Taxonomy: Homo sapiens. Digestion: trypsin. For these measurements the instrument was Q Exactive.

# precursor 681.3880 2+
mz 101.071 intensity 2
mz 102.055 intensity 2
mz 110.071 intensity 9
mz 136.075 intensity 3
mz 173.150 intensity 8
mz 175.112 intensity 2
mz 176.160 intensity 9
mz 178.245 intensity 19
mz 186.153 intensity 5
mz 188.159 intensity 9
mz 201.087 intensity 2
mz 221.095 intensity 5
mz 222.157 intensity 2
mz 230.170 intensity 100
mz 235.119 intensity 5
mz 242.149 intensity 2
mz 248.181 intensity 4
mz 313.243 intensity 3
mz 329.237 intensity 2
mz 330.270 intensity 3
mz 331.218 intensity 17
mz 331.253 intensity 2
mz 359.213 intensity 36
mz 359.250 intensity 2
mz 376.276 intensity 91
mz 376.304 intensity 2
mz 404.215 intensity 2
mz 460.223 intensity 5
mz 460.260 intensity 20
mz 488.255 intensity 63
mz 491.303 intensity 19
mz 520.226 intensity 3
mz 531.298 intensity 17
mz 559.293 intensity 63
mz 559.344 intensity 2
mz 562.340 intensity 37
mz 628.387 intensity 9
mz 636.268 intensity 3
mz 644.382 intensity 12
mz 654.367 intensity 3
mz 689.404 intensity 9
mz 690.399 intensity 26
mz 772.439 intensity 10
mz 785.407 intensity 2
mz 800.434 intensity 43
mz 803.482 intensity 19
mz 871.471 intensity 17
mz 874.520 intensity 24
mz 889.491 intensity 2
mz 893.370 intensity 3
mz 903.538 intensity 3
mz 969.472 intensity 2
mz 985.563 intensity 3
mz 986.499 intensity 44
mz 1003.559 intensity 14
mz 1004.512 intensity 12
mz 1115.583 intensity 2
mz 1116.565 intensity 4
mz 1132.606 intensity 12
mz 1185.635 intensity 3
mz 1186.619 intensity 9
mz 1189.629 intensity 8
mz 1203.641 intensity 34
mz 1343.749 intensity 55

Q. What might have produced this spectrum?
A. [+229.1629]-EEALQADK[+229.1629]
Est. probability: 99%

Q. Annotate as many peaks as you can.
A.
101.071 → imm Q
102.055 → imm E
201.087 → internal EA
230.170 → whole tag
242.149 → internal LQ
331.218 → a1
359.213 → b1
359.250 → y1-NH3
376.276 → y1
460.260 → a2
488.255 → b2
491.303 → y2
531.298 → a3
559.293 → b3
562.340 → y3
654.367 → b4-H2O
690.399 → y4
772.439 → a5
800.434 → b5
803.482 → y5
871.471 → b6
874.520 → y6
969.472 → b7-NH3
986.499 → b7
1003.559 → y7

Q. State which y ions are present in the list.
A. y1, y2, y3, y4, y5, y6 and y7.